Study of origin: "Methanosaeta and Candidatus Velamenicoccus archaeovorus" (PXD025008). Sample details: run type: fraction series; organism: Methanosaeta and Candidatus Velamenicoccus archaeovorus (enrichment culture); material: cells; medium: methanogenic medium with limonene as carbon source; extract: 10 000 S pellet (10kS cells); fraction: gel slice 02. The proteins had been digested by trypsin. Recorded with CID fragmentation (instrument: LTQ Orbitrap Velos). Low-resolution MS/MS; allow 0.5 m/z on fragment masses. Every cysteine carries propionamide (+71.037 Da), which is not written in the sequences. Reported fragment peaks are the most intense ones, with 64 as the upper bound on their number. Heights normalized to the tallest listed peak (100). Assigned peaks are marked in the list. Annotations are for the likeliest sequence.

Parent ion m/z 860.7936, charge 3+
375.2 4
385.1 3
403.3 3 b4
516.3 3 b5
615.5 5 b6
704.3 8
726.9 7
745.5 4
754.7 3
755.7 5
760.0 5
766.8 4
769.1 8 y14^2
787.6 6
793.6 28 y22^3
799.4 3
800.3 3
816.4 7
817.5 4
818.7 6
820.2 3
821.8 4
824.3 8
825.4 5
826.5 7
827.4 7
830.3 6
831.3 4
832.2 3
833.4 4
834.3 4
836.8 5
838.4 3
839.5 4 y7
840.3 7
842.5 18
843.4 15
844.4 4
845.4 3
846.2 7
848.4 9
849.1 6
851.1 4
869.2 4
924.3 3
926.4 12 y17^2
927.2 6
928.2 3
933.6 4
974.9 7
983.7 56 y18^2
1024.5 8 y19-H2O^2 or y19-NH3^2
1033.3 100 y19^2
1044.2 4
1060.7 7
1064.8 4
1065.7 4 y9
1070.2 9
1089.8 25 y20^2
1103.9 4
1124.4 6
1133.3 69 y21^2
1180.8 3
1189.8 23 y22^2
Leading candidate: AMISLVNDTVEGADVLLHLVDVTR [99%]
Modified residues: none
Chemical formula: C112H190N30O37S
Calculated monoisotopic mass: 2579.3629 Da
Backbone bonds with an ion: 9 of 23
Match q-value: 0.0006
Observed mass: 2579.359 Da
Order not shown by the fragments: A1-M2, D8-V10, E11-V15, H18-R24